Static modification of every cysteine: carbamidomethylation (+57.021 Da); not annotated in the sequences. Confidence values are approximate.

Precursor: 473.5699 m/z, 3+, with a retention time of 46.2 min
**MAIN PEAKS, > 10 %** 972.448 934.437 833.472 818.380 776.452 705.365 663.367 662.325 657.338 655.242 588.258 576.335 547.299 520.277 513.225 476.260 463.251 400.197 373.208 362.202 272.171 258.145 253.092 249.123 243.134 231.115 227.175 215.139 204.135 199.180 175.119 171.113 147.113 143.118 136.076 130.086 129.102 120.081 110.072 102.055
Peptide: LLEENYHFPEK (very strong)
Elemental formula: C66H95N15O20
Monoisotopic mass: 1417.6878 Da
Error: +0.1 ppm
Share of listed intensity explained: 39%
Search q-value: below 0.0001
Source protein: Septation ring formation regulator EzrA (ezrA, Q8DTQ3)
Taxon: Streptococcus mutans
Peak identities: 147.113 y1; 373.208 y3; 520.277 y4; 657.338 y5; 934.437 y7; 227.175 b2; 129.102 y1-H2O; 130.086 y1-NH3; 258.145 y2-H2O; 588.258 y9-NH3^2; 199.180 a2; 102.055 E immonium; 110.072 H immonium; 120.081 F immonium; 136.076 Y immonium

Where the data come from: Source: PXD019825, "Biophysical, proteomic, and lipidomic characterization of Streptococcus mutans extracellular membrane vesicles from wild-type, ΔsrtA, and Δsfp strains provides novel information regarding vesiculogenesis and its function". In terms of species, the sample is from Streptococcus mutans serotype C. Enzyme used for proteolysis: trypsin. Source instrument: Q Exactive HF.